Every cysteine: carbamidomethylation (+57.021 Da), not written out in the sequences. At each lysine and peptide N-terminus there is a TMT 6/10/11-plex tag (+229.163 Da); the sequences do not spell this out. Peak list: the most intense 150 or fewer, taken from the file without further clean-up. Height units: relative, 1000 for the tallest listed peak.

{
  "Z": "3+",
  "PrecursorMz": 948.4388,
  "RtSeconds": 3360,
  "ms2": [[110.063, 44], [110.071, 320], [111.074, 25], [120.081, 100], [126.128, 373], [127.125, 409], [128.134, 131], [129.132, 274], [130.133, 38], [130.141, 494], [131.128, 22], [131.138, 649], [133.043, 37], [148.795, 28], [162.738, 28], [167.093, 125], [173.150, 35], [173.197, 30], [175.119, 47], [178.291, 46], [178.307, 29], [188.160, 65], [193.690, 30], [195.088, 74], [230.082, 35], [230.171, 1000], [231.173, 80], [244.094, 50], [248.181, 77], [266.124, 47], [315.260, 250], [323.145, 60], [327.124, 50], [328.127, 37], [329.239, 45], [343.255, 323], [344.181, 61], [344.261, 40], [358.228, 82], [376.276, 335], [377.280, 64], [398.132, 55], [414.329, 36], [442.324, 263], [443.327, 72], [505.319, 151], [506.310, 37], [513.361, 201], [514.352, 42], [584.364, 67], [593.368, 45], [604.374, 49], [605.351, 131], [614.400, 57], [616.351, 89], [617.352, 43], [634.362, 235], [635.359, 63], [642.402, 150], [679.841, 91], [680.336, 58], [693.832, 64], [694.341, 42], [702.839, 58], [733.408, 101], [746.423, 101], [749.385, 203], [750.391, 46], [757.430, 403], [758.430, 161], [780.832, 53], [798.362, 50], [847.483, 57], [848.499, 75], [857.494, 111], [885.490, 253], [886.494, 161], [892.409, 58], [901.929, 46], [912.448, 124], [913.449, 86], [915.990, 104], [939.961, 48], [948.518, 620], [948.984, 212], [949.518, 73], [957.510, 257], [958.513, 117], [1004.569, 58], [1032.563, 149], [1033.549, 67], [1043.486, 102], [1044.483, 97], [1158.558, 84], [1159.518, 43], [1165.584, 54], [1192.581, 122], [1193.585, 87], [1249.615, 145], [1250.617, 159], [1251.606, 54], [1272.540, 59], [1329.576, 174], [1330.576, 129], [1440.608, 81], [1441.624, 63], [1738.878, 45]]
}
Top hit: IVAEDQFCGHQGNDMYDEEK, 0.99
PTMs: only the fixed ones
Precursor error: +0.1 ppm
Matched intensity: 71%
Bond coverage: 17 of 19
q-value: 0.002
Residues the ladder does not order: G12-D14
Explained peaks: 110.071 immonium H, 111.074 immonium H isotope, 120.081 immonium F, 126.128 reporter, 127.125 reporter, 128.134 reporter, 129.132 reporter, 130.133 reporter, 130.141 reporter, 131.138 reporter, 133.043 immonium C(cam), 167.093 int(GH-CO), 195.088 int(GH), 230.171 tag ion, 231.173 tag ion isotope, 244.094 int(DQ), 266.124 int(HQ), 315.260 a1, 323.145 int(GHQ), 343.255 b1, 344.261 b1 isotope, 376.276 y1, 377.280 y1 isotope, 414.329 a2, 442.324 b2, 443.327 b2 isotope, 505.319 y2, 513.361 b3, 616.351 y3-H2O, 617.352 y3-H2O isotope, 634.362 y3, 635.359 y3 isotope, 642.402 b4, 693.832 b10²⁺, 749.385 y4, 750.391 y4 isotope, 757.430 b5, 758.430 b5 isotope, 857.494 a6, 885.490 b6, 886.494 b6 isotope, 892.409 b14-NH3²⁺, 912.448 y5, 913.449 y5 isotope, 1032.563 b7, 1043.486 y6, 1044.483 y6 isotope, 1192.581 b8, 1193.585 b8 isotope, 1249.615 b9, 1250.617 b9 isotope, 1329.576 y9, 1330.576 y9 isotope, 1440.608 y10-NH3

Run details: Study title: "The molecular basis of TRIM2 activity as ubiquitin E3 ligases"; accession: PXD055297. Organisms in this study: Homo sapiens and Mus musculus. Sample details: method: TMT isobaric labelling, high pH reversed-phase fractionation, nanoLC-MS/MS DDA; fraction: fraction 7. For digestion, trypsin was used. Precursors were fragmented using HCD.